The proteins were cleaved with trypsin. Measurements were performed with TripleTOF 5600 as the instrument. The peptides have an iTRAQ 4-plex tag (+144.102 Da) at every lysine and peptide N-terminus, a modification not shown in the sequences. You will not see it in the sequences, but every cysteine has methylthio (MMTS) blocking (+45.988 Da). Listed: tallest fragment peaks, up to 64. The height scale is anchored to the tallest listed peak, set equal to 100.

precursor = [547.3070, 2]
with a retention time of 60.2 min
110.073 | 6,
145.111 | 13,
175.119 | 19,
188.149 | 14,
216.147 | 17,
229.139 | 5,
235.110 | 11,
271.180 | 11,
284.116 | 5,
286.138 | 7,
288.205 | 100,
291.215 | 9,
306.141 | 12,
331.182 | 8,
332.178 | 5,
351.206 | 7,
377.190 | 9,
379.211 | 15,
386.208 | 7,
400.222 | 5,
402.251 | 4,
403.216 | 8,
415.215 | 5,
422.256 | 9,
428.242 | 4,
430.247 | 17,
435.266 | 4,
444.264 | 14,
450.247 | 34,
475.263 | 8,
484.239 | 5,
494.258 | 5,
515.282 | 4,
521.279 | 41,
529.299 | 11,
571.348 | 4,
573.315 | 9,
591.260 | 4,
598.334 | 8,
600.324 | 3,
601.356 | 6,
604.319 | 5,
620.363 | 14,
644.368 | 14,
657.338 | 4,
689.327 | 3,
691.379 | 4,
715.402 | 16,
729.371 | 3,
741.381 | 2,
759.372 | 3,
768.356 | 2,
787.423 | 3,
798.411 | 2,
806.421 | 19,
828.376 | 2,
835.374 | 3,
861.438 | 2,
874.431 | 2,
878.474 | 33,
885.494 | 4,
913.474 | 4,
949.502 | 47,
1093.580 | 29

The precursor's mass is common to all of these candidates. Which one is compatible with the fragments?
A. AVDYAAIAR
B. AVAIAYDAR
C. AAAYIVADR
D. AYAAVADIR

The answer is D.

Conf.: 0.99
Peak annotations: 175.119 y1, 288.205 y2, 644.368 y6, 715.402 y7, 878.474 y8, 216.147 b1, 379.211 b2, 450.247 b3, 521.279 b4, 620.363 b5, 691.379 b6, 806.421 b7, 271.180 y2-NH3, 386.208 y3-NH3, 861.438 y8-NH3, 188.149 a1, 422.256 a3, 235.110 internal-YA, 286.138 internal-VAD, 145.111 tag ion